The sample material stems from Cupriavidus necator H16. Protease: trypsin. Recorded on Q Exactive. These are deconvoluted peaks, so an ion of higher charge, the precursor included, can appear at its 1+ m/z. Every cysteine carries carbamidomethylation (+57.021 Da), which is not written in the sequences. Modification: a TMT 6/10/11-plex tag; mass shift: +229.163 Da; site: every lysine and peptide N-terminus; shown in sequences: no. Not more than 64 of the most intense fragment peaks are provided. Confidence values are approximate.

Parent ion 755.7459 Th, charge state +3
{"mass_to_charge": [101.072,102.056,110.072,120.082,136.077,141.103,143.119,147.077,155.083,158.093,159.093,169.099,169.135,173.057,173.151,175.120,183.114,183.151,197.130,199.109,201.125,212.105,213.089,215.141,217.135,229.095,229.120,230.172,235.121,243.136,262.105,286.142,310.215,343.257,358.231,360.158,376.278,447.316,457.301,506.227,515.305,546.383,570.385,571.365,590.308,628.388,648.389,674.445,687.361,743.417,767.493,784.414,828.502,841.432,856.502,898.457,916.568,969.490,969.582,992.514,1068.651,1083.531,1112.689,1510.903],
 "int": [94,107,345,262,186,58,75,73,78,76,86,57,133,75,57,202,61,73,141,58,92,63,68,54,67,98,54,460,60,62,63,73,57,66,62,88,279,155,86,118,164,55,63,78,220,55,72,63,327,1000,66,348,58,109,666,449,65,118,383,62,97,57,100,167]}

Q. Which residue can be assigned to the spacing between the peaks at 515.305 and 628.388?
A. The gap is 113.083, which matches leucine or isoleucine (L/I), residue mass 113.084.

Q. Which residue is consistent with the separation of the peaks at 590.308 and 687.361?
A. Spacing 97.053 -> proline (P), residue mass 97.053.

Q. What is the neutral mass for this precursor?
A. 2264.216 Da = 3 × (m/z − 1.00728).

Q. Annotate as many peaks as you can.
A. {"175.12": "y1+ +R", "590.31": "y5+", "687.36": "y6+ +P", "784.41": "y7+ +P", "841.43": "y8+ +G", "898.46": "y9+ +G", "969.49": "y10+ +A", "1083.53": "y11+ +N", "343.26": "b1+ +L", "515.31": "b3+ +GD", "628.39": "b4+ +L", "743.42": "b5+ +D", "856.50": "b6+ +I", "969.58": "b7+ +L", "1068.65": "b8+ +V", "158.09": "y1-NH3+", "828.50": "a6+", "155.08": "internal-GP", "173.06": "internal-GD", "201.13": "internal-DL-CO", "212.11": "internal-GGP", "229.10": "internal-NN", "229.12": "internal-DL", "286.14": "internal-GDL", "120.08": "imm(F)", "230.17": "tag ion"}

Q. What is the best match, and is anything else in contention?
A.
  LGDLDILVNNAGGPPPGNFR, probability 99%